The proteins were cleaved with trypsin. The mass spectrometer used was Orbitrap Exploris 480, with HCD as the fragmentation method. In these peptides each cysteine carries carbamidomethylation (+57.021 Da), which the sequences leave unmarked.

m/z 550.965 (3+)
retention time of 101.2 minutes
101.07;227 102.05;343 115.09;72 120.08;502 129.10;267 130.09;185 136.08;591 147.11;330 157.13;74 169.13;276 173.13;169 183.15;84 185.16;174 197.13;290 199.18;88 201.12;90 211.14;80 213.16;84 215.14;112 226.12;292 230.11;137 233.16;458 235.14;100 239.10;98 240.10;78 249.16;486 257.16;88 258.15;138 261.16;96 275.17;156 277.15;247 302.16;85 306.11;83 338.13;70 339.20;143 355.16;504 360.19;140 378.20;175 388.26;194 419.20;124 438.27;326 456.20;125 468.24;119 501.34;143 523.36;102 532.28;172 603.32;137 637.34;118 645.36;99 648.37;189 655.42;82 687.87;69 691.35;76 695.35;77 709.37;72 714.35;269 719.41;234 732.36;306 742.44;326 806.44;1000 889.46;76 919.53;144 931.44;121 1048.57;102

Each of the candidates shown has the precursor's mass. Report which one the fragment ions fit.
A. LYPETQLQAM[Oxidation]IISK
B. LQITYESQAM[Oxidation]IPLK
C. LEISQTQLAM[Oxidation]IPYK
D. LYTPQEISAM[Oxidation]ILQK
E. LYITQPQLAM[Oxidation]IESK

(D)
Per candidate, the matched b and y ions number 6 for A, 1 for B, 1 for C, 15 for D and 4 for E.

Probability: 99%
Annotated peaks: immonium Q 101.07, immonium E 102.05, y1-H2O 129.10, y1-NH3 130.09, immonium Y 136.08, y1 147.11, IS-CO internal 173.13, IS internal 201.12, PQ internal 226.12, a2 249.16, y2-H2O 257.16, y2-NH3 258.15, y2 275.17, b2 277.15, SAM[Oxidation] internal 306.11, PQE internal 355.16, b3-H2O 360.19, b3 378.20, y3 388.26, ISAM[Oxidation] internal 419.20, PQEI internal 468.24, y4 501.34, b5 603.32, y11++ 637.34, y5 648.37, y6-CH4SO 655.42, y12++ 687.87, b6-H2O 714.35, y6 719.41, b6 732.36, y7-CH4SO 742.44, y7 806.44, y8 919.53, y9 1048.57